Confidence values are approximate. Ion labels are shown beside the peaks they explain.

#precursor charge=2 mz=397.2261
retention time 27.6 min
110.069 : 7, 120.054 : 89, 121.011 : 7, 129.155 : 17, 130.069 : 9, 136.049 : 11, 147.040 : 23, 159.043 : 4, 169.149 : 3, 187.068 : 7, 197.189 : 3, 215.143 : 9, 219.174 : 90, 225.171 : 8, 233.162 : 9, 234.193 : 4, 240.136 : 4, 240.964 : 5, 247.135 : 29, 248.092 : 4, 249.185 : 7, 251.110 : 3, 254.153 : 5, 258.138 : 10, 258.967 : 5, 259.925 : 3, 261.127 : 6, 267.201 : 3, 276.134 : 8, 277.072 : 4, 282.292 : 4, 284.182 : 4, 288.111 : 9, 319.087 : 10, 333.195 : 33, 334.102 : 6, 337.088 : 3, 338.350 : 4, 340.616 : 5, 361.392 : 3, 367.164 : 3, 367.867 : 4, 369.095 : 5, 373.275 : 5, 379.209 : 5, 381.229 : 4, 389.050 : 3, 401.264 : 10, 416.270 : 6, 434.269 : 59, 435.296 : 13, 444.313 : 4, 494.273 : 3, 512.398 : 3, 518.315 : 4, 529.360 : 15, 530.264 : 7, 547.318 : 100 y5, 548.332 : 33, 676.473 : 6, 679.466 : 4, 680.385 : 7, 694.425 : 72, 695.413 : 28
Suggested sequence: VFLTGEK
Confidence: 60%

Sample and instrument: Experimental condition: run type: standard. Frag. method: HCD. The peptides are synthetic standards.